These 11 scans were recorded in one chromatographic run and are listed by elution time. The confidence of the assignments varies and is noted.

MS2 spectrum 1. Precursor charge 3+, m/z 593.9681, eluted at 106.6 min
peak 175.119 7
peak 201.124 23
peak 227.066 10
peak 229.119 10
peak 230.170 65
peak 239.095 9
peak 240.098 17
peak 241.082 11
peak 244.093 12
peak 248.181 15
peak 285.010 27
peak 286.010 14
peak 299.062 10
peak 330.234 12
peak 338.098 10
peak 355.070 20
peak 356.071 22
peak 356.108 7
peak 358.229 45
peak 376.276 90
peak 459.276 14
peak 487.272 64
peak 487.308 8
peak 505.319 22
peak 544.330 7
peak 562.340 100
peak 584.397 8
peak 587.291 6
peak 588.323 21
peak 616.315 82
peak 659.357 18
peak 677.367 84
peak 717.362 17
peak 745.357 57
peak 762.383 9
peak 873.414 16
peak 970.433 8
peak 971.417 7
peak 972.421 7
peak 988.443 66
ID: [TMT6plex]-QEEEQDLDGEK[TMT6plex] picked at isotope +2
Confidence: 0.99
Not ruled out: none close
Modifications: a TMT 6/10/11-plex tag on the N-terminus and a TMT 6/10/11-plex tag on K11
Monoisotopic mass: 1776.8783 Da
Organism: Homo sapiens
Residues the ladder does not order: none
Labelled peaks: y_3 at 562.340 | y_1 at 376.276 | y_4 at 677.367 | b_3 at 616.315 | b_6 at 988.443 | whole tag at 230.170 | b_2 at 487.272 | b_4 at 745.357 | b_1 at 358.229 | internal DL-CO at 201.124 | y_2 at 505.319 | a_3 at 588.323 | y_4-H2O at 659.357 | a_4 at 717.362 | b_5 at 873.414 | a_2 at 459.276 | internal QD at 244.093 | a_1 at 330.234 | internal DL at 229.119 | b_6-H2O at 970.433 | y_2-H2O at 487.308 | b_6-NH3 M+1 at 972.421 | y_3-H2O at 544.330 | b_6-NH3 at 971.417 | prec-H2O³⁺ at 587.291

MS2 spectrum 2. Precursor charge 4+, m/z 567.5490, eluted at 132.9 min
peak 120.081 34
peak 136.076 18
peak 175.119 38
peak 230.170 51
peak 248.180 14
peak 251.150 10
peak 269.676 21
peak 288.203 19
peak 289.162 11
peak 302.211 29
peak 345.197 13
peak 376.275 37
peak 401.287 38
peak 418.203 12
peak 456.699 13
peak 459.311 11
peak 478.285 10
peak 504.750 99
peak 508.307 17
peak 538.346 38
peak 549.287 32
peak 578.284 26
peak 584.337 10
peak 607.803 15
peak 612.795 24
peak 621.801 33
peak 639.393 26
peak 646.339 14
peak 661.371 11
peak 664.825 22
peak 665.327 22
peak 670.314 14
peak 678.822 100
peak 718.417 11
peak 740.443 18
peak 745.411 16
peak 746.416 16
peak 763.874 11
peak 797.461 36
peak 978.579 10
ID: [TMT6plex]-AGSRYEDFSNLGTTHLLR picked at isotope +1
Confidence: 0.99
Not ruled out: none close
Modifications: a TMT 6/10/11-plex tag on the N-terminus
Monoisotopic mass: 2265.1705 Da
Organism: Homo sapiens
Residues the ladder does not order: A1-D7
Labelled peaks: b_10²⁺ at 678.822 | b_7²⁺ at 504.750 | whole tag at 230.170 | y_4 at 538.346 | y_3 at 401.287 | y_1 at 175.119 | y_7 at 797.461 | imm F at 120.081 | b_9²⁺ at 621.801 | y_5 at 639.393 | b_8²⁺ at 578.284 | b_9-H2O²⁺ at 612.795 | y_4²⁺ at 269.676 | y_2 at 288.203 | imm Y at 136.076 | y_6 at 740.443 | b_5-H2O at 746.416 | b_10-NH3²⁺ at 670.314 | b_12²⁺ at 763.874 | b_4-NH3 at 584.337 | internal HL at 251.150

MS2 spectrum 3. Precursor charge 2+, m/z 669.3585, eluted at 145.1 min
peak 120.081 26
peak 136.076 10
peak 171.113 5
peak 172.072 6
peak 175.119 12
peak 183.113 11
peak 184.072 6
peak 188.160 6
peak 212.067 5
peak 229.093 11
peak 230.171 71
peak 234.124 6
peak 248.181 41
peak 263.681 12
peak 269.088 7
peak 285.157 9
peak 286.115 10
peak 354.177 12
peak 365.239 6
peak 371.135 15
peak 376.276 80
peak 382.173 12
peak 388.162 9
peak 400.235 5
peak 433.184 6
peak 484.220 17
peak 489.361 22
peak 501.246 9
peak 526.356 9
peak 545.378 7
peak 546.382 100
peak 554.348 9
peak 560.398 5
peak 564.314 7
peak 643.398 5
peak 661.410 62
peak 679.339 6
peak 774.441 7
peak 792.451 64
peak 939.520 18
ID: IGNNFMDGLK[TMT6plex]
Confidence: 0.99
Not ruled out: none close
Modifications: a TMT 6/10/11-plex tag on K10
Monoisotopic mass: 1336.7012 Da
Organism: Homo sapiens
Residues the ladder does not order: I1-G2
Labelled peaks: y_3 at 546.382 | y_1 at 376.276 | whole tag at 230.171 | y_5 at 792.451 | y_4 at 661.410 | imm F at 120.081 | y_2 at 489.361 | y_6 at 939.520 | b_4-NH3 at 382.173 | internal NN at 229.093 | internal GNN at 286.115 | b_3 at 285.157 | y_5-H2O at 774.441 | internal GN at 172.072 | internal GNNF at 433.184 | y_4-H2O at 643.398 | b_2 at 171.113

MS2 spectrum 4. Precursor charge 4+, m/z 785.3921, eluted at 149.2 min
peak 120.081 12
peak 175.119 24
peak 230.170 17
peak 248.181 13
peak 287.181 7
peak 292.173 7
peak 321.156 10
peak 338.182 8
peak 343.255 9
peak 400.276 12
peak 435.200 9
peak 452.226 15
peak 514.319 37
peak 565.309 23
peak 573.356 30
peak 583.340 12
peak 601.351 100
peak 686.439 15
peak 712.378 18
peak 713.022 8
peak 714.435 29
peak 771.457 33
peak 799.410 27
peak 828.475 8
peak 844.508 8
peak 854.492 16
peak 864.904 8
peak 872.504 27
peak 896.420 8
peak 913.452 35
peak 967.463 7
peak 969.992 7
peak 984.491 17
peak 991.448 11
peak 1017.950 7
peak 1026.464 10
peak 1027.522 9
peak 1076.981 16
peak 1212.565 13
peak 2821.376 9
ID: [TMT6plex]-LGNSIGTLTAHDRDEENTANSFLNYR picked at isotope +1
Confidence: 0.99
Not ruled out: none close
Modifications: a TMT 6/10/11-plex tag on the N-terminus
Monoisotopic mass: 3136.5377 Da
Organism: Homo sapiens
Residues the ladder does not order: A10-D12, R13-E16, N17-T18
Labelled peaks: b_4 at 601.351 | b_3 at 514.319 | y_7 at 913.452 | b_6 at 771.457 | a_4 at 573.356 | b_5 at 714.435 | b_7 at 872.504 | y_6 at 799.410 | y_1 at 175.119 | y_4 at 565.309 | y_5 at 712.378 | y_8 at 984.491 | whole tag at 230.170 | y_18²⁺ at 1076.981 | b_7-H2O at 854.492 | y_3 at 452.226 | a_5 at 686.439 | y_21²⁺ at 1212.565 | b_2 at 400.276 | b_4-H2O at 583.340 | imm F at 120.081 | y_17²⁺ at 1026.464 | y_2-NH3 at 321.156 | y_3-NH3 at 435.200 | b_1 at 343.255 | y_7-NH3 at 896.420 | a_7 at 844.508 | y_2 at 338.182 | y_14²⁺ at 864.904 | b_16²⁺ at 969.992 | y_17-NH3²⁺ at 1017.950 | y_8-NH3 at 967.463

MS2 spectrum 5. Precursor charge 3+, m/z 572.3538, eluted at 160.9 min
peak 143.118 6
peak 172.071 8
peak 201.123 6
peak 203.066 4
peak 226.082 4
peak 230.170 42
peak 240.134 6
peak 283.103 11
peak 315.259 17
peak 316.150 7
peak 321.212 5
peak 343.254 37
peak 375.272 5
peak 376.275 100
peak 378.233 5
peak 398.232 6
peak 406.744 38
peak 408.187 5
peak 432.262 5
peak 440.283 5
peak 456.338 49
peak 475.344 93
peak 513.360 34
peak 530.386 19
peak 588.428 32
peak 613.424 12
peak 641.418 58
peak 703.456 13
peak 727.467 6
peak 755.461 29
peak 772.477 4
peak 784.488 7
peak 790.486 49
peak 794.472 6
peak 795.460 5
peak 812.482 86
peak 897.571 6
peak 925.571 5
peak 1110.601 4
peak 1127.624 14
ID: [TMT6plex]-ILGQNGISDLVK[TMT6plex]
Confidence: 0.99
Not ruled out: none close
Modifications: a TMT 6/10/11-plex tag on the N-terminus and a TMT 6/10/11-plex tag on K12
Monoisotopic mass: 1714.0395 Da
Organism: Homo sapiens
Residues the ladder does not order: none
Labelled peaks: y_1 at 376.275 | y_2 at 475.344 | b_6 at 812.482 | b_4 at 641.418 | y_5 at 790.486 | b_2 at 456.338 | whole tag at 230.170 | b_1 at 343.254 | b_3 at 513.360 | y_3 at 588.428 | b_5 at 755.461 | a_1 at 315.259 | b_9 at 1127.624 | y_4 at 703.456 | a_4 at 613.424 | internal NG at 172.071 | internal ISD at 316.150 | a_6 at 784.488 | b_6-H2O at 794.472 | a_5 at 727.467 | a_7 at 897.571 | internal IS at 201.123 | b_6-NH3 at 795.460 | b_7 at 925.571 | internal SD at 203.066 | y_5-H2O at 772.477 | b_9-NH3 at 1110.601

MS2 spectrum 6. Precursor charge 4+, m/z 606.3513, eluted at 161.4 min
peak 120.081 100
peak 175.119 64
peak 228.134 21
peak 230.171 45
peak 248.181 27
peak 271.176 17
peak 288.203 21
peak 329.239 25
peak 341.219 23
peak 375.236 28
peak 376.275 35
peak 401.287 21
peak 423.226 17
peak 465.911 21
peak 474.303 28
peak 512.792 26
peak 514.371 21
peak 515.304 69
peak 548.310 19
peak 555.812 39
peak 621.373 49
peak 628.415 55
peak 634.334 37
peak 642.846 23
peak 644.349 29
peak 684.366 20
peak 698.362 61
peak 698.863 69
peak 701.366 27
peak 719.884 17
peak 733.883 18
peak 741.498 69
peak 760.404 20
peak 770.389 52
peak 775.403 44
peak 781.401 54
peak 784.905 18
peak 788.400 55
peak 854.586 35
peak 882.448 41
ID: [TMT6plex]-TATLRHDADGQATLLNLLLR picked at isotope +1
Confidence: 0.99
Not ruled out: none close
Modifications: a TMT 6/10/11-plex tag on the N-terminus
Monoisotopic mass: 2420.3702 Da
Organism: Homo sapiens
Residues the ladder does not order: T1-D7, D9-G10
Labelled peaks: b_11²⁺ M+1 at 698.863 | y_6 at 741.498 | y_1 at 175.119 | b_11²⁺ at 698.362 | y_5 at 628.415 | whole tag at 230.171 | b_13-H2O²⁺ at 775.403 | b_10²⁺ at 634.334 | y_7 at 854.586 | b_7²⁺ at 512.792 | internal LLN at 341.219 | y_4 at 514.371 | y_2 at 288.203 | y_3 at 401.287 | b_11³⁺ at 465.911 | b_8²⁺ at 548.310 | b_12²⁺ at 733.883 | y_2-NH3 at 271.176 | b_10³⁺ at 423.226

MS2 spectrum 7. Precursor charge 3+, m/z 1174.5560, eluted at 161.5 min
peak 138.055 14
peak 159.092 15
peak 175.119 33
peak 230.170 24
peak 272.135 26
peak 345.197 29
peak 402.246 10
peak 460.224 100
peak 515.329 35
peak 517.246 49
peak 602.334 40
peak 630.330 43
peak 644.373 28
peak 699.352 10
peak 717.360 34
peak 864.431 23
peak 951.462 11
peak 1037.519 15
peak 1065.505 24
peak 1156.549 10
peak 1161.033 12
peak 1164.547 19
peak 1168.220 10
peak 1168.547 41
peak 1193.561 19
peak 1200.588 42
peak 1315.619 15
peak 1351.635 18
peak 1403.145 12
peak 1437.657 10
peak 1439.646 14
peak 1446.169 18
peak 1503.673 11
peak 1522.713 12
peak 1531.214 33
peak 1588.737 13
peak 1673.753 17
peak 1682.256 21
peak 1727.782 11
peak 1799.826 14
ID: [TMT6plex]-DDGISFSNQTGPAWAGSERDYTYEELLNR picked at isotope +1
Confidence: 0.99
Not ruled out: none close
Modifications: a TMT 6/10/11-plex tag on the N-terminus
Monoisotopic mass: 3519.6382 Da
Organism: Homo sapiens
Residues the ladder does not order: T10-G11, P12-R19, T22-E24, L27-N28
Labelled peaks: b_2 at 460.224 | b_3 at 517.246 | b_4 at 630.330 | y_9 at 1200.588 | prec-NH3³⁺ at 1168.547 | a_4 at 602.334 | y_4 at 515.329 | b_5 at 717.360 | y_27²⁺ at 1531.214 | y_1 at 175.119 | b_1 at 345.197 | y_5 at 644.373 | y_2-NH3 at 272.135 | whole tag at 230.170 | b_8 at 1065.505 | b_6 at 864.431 | b_9 at 1193.561 | y_20²⁺ at 1164.547 | b_11 at 1351.635 | y_25²⁺ at 1446.169 | imm W at 159.092 | y_10 at 1315.619 | y_8 at 1037.519 | y_28²⁺ at 1588.737 | b_20²⁺ at 1161.033 | y_27-NH3²⁺ at 1522.713 | y_14-NH3 at 1727.782 | b_25²⁺ at 1503.673 | b_7 at 951.462 | y_25-NH3²⁺ at 1437.657 | b_5-H2O at 699.352 | prec-H2O³⁺ at 1168.220 | y_3 at 402.246

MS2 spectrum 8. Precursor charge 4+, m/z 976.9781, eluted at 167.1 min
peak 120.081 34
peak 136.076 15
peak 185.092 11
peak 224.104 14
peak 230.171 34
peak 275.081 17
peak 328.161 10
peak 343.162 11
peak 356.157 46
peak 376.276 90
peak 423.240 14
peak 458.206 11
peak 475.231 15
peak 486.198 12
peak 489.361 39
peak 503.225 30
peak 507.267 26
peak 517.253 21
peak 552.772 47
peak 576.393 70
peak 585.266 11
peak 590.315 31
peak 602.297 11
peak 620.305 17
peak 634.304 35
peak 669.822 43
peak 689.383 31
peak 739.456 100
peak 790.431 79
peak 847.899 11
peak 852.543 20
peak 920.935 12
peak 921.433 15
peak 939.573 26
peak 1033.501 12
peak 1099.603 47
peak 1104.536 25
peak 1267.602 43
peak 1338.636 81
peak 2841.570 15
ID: [TMT6plex]-SSWVM[Oxidation]TC[Carbamidomethyl]AYAPSGNFVAC[Carbamidomethyl]GGLDNIC[Carbamidomethyl]SIYSLK[TMT6plex] picked at isotope +2
Confidence: 0.75
Not ruled out: [TMT6plex]-SSWVMTC[Carbamidomethyl]AYAP[Oxidation]SGNFVAC[Carbamidomethyl]GGLDNIC[Carbamidomethyl]SIYSLK[TMT6plex] picked at isotope +2 (0.05)
Labelled peaks for the first candidate: y_4 at 739.456 | y_1 at 376.276 | b_10-CH4SO at 1338.636 | y_3 at 576.393 | y_7 at 1099.603 | internal PSGN at 356.157 | b_9-CH4SO at 1267.602 | y_2 at 489.361 | whole tag at 230.171 | imm F at 120.081 | b_3 at 590.315 | b_4 at 689.383 | internal PSGNF at 503.225 | y_6 at 939.573 | b_8-CH4SO at 1104.536 | y_5 at 852.543 | internal C[Carbamidomethyl]GG at 275.081 | imm Y at 136.076 | b_7-CH4SO at 1033.501 | internal LDN at 343.162 | internal PSGNFV at 602.297 | internal PS at 185.092

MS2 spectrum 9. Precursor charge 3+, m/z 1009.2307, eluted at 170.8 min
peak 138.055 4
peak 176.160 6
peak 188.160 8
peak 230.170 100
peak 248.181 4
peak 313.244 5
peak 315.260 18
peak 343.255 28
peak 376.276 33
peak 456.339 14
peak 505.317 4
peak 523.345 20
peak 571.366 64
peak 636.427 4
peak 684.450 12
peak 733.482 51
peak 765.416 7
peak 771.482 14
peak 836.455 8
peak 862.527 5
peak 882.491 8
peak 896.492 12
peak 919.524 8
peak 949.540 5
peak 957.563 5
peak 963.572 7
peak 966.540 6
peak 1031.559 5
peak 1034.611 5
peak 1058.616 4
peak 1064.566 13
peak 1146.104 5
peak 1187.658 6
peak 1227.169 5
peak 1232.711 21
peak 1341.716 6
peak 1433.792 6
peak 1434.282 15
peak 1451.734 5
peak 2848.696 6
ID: [TMT6plex]-LLDLSWTESC[Carbamidomethyl]K[TMT6plex]PTATEPLFK[TMT6plex] picked at isotope +2
Confidence: 0.99
Not ruled out: none close
Modifications: a TMT 6/10/11-plex tag on the N-terminus, carbamidomethylation on C10, a TMT 6/10/11-plex tag on K11 and a TMT 6/10/11-plex tag on K20
Monoisotopic mass: 3022.6658 Da
Organism: Homo sapiens
Residues the ladder does not order: S9-K11, P12-T13
Labelled peaks: whole tag at 230.170 | b_3 at 571.366 | y_4 at 733.482 | y_1 at 376.276 | b_1 at 343.255 | y_9 at 1232.711 | y_2 at 523.345 | a_1 at 315.260 | b_2 at 456.339 | b_5 at 771.482 | b_11²⁺ at 896.492 | b_4 at 684.450 | y_6 at 963.572 | b_8 at 1187.658 | b_16²⁺ at 1146.104 | b_6 at 957.563 | y_17²⁺ at 1227.169 | y_5 at 862.527 | y_7 at 1034.611 | b_7 at 1058.616 | y_3 at 636.427

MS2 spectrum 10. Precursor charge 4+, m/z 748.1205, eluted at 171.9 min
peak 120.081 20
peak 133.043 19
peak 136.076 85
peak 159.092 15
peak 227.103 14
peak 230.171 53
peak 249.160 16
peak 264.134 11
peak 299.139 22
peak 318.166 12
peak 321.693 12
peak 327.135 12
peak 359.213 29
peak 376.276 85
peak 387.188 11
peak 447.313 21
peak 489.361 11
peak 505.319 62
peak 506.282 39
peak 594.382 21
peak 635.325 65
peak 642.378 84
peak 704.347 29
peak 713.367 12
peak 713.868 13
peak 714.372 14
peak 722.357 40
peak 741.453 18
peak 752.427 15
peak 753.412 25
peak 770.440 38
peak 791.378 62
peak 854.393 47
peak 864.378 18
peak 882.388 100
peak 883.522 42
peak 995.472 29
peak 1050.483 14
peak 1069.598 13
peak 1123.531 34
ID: [TMT6plex]-EFESC[Carbamidomethyl]IQYYLENNWLQHEK[TMT6plex] picked at isotope +1
Confidence: 0.98
Not ruled out: none close
Modifications: a TMT 6/10/11-plex tag on the N-terminus, carbamidomethylation on C5 and a TMT 6/10/11-plex tag on K19
Monoisotopic mass: 2987.4529 Da
Organism: Homo sapiens
Residues the ladder does not order: Y8-L10, E11-N13
Labelled peaks: b_5 at 882.388 | imm Y at 136.076 | y_1 at 376.276 | y_3 at 642.378 | b_3 at 635.325 | y_2 at 505.319 | whole tag at 230.171 | a_5 at 854.393 | y_5 at 883.522 | b_4 at 722.357 | b_2 at 506.282 | y_4 at 770.440 | b_7 at 1123.531 | b_6 at 995.472 | b_4-H2O at 704.347 | b_1 at 359.213 | y_4-NH3 at 753.412 | internal YY-CO at 299.139 | imm F at 120.081 | imm C(cam) at 133.043 | b_5-H2O at 864.378 | imm W at 159.092 | y_4-H2O at 752.427 | y_9²⁺ M+1 at 714.372 | y_6 at 1069.598 | y_9²⁺ at 713.868 | internal YY at 327.135 | y_3²⁺ at 321.693

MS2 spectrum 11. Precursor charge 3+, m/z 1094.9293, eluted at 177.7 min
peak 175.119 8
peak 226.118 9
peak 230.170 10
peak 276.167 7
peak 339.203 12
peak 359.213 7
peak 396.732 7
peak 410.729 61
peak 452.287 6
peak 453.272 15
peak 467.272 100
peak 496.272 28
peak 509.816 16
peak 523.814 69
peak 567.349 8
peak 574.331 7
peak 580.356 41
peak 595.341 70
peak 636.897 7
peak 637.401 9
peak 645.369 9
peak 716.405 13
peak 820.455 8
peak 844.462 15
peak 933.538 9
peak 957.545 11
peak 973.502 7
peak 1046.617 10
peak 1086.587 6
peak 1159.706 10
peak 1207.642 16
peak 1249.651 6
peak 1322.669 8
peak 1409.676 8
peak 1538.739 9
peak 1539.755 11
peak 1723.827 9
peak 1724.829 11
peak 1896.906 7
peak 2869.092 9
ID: [TMT6plex]-EHVPQLLLLLTAGQSEDSYLQAANALTR picked at isotope +2
Confidence: 0.95
Not ruled out: none close
Modifications: a TMT 6/10/11-plex tag on the N-terminus
Monoisotopic mass: 3279.7666 Da
Organism: Homo sapiens
Residues the ladder does not order: P4-Q5, L10-A12, G13-Q14, S15-E16, S18-Y19, N24-L26
Labelled peaks: b_6²⁺ at 467.272 | b_3 at 595.341 | b_7²⁺ at 523.814 | b_5²⁺ at 410.729 | b_8²⁺ at 580.356 | b_2 at 496.272 | y_11 at 1207.642 | y_8 at 844.462 | y_7 at 716.405 | internal PQL at 339.203 | y_16 M+1 at 1724.829 | y_9 at 957.545 | y_14 M+1 at 1539.755 | b_7 at 1046.617 | b_8 at 1159.706 | whole tag at 230.170 | y_16 at 1723.827 | y_6 at 645.369 | b_6 at 933.538 | internal PQ at 226.118 | b_9²⁺ M+1 at 637.401 | y_14 at 1538.739 | b_5 at 820.455 | y_1 at 175.119 | a_3 at 567.349 | y_12 at 1322.669 | b_1 at 359.213 | b_9²⁺ at 636.897 | y_5 at 574.331 | y_2 at 276.167 | internal PQLL at 452.287

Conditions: Sample organism: Homo sapiens. Conditions of this sample: material: lung tissue; clinical group: never-smoker lung adenocarcinoma without EGFR or ALK alteration; extract: tryptic peptides, high-pH reversed-phase fraction, global proteome; fraction: 18. Protease: trypsin. Fragmentation by HCD; spectra measured on Q Exactive.